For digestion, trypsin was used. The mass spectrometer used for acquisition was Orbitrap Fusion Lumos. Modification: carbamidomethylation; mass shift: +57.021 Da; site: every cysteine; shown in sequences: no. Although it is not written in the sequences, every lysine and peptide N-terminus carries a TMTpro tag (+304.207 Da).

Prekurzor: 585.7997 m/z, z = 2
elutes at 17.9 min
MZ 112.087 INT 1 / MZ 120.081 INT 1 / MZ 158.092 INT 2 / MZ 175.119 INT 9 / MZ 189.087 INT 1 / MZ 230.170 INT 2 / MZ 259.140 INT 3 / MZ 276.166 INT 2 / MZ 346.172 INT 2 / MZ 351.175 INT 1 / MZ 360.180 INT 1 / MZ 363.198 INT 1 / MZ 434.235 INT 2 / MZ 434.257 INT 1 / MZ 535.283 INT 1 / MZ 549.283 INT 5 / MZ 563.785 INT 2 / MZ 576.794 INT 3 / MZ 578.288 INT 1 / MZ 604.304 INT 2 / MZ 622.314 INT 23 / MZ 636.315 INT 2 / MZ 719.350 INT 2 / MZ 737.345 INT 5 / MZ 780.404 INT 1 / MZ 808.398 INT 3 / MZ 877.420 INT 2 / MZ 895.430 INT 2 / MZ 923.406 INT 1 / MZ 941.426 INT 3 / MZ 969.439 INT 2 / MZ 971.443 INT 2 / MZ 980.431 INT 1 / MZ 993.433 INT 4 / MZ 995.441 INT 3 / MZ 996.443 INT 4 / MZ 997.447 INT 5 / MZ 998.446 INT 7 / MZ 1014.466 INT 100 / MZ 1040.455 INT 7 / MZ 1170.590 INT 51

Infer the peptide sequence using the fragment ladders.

Charge 2+ and m/z 585.7997 put the neutral mass of the precursor at 1169.585 Da.

y series, C-terminal end first, starting from the mass of water plus a proton (19.018):
y1 175.119: +156.101 = R
y2 276.166: +101.047 = T
y3 363.198: +87.032 = S
y4 434.235: +71.037 = A
y5 535.283: +101.048 = T
y6 622.314: +87.031 = S
y7 737.345: +115.031 = D
The gap from the last y ion to the whole peptide (MH+) is 433.25, which corresponds to E with the terminal +304.21

In the b series, reading runs from the N-terminus and begins at a proton (1.007):
b1 434.257: +433.250 = E with the terminal +304.21
b2 549.283: +115.026 = D
b3 636.315: +87.032 = S
b5 808.398: +172.083 = perhaps A + T (order unknown)
b6 895.430: +87.032 = S
Difference between MH+ less water and the last b ion: 257.15 = perhaps R + T (order unknown)

EDSTASTR matches; calculated mass 1169.585 Da.

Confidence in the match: high, 99%
Explained peaks: 112.087 = imm. R-NH3, 158.092 = y1-NH3, 175.119 = y1, 259.140 = y2-NH3, 276.166 = y2, 346.172 = y3-NH3, 363.198 = y3, 434.235 = y4, 434.257 = b1, 535.283 = y5, 549.283 = b2, 576.794 = precursor-H2O²⁺, 604.304 = y6-H2O, 622.314 = y6, 636.315 = b3, 719.350 = b4-H2O, 737.345 = y7, 780.404 = a5, 808.398 = b5, 877.420 = b6-H2O, 895.430 = b6, 1170.590 = precursor